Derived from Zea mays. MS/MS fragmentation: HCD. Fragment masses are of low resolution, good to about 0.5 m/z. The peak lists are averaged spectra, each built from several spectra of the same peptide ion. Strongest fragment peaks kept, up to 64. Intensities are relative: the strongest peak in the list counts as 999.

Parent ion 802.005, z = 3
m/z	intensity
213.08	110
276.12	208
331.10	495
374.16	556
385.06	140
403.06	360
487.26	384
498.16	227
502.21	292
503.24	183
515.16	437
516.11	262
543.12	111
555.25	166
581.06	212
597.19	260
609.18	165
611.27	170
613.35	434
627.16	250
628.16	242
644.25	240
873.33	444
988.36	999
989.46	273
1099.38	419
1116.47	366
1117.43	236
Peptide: TDNAIEQTDDGQQDQDQEPEK 0.90
Share of listed intensity explained: 65% | Order taken from the database: T1-N3, A4-I5, Q7-G11, Q13-Q17, E18-P19, E20-K21
Labelled peaks: {"276.12": "y2", "331.10": "b3", "374.16": "a4", "385.06": "b4-NH3", "498.16": "b5-NH3", "502.21": "y4", "515.16": "b5", "543.12": "b10-H2O(2+)", "581.06": "b11(2+)", "627.16": "b6-NH3", "644.25": "b6", "873.33": "y7 or b8", "988.36": "y8 or b9", "1099.38": "y9-NH3", "1116.47": "y9", "1117.43": "y9 isotope"}